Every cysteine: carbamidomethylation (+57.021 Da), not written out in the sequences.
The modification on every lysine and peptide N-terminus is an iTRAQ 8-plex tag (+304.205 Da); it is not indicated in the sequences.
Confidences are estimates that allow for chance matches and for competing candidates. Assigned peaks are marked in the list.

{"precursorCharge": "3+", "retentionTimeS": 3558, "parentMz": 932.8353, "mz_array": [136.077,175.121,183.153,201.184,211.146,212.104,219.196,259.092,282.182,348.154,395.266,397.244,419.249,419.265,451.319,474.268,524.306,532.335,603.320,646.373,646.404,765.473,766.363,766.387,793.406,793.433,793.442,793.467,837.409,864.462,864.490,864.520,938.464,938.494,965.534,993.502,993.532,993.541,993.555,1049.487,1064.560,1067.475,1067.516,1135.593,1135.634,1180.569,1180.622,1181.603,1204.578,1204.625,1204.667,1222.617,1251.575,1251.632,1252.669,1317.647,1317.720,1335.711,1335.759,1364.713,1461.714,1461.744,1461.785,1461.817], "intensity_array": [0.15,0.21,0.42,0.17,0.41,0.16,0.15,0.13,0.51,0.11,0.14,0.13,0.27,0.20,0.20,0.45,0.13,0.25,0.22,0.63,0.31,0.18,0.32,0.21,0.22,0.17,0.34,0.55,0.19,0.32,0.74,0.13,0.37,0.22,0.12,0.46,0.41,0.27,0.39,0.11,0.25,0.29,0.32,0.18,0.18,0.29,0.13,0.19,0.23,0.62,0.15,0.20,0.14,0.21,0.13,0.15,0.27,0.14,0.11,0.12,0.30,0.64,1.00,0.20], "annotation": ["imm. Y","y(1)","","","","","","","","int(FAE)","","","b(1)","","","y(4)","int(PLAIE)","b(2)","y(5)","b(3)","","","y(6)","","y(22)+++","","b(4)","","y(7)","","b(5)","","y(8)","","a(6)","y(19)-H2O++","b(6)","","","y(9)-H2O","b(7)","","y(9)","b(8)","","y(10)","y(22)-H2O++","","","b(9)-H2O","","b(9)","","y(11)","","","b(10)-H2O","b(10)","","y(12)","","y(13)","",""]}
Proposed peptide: NLNFAEAASLPLAIETAYEGLER
Confidence in the match: 99%
Modified residues: only the fixed ones | Molecular formula: C118[13C]7H198N31[15N]O40 | Error: +6.9 ppm | Share of listed intensity explained: 52% | Backbone bonds with an ion: 20 of 22 | Precursor neutral mass: 2795.484 Da | Stretches of unproven order: G20-E22

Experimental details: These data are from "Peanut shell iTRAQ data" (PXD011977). Organism of origin: Arachis hypogaea. Digestion was done with trypsin. The peptides were measured on TripleTOF 5600.